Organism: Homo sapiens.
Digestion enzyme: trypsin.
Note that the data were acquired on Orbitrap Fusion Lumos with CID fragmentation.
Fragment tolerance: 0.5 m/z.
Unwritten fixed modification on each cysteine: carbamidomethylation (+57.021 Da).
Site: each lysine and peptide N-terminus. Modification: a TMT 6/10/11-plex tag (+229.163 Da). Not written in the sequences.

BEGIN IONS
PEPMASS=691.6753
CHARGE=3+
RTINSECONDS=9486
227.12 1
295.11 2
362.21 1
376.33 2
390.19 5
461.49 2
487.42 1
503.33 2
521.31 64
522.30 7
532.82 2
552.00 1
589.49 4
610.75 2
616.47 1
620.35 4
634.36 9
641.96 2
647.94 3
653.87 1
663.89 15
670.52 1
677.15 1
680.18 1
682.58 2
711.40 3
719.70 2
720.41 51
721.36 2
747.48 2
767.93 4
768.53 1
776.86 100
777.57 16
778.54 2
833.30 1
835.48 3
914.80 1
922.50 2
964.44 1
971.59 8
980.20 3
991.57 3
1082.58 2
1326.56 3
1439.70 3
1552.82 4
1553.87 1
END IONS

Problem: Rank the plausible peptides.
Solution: VFIMDSCDELIPEYL
Chance of being right: 0.99

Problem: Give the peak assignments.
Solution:
y2 295.11
y4 521.31
y5 634.36
y6 747.48
y8 991.57
b3 589.49
b5 835.48
b6 922.50
b7 1082.58
b9 1326.56
b9^2 663.89
b10 1439.70
b11 1552.82
b11^2 776.86
b14^2 971.59
b10-H2O^2 711.40
b11-H2O^2 767.93
b4 or b10^2 720.41
y4+i 522.30
b11+i 1553.87

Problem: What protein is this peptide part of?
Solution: Heat shock protein HSP 90-beta (HSP90AB1, P08238), residues 360 to 374 (shared; other genes: 1).

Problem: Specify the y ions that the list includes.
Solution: y2, y4, y5, y6 and y8.

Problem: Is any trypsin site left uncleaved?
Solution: No, none.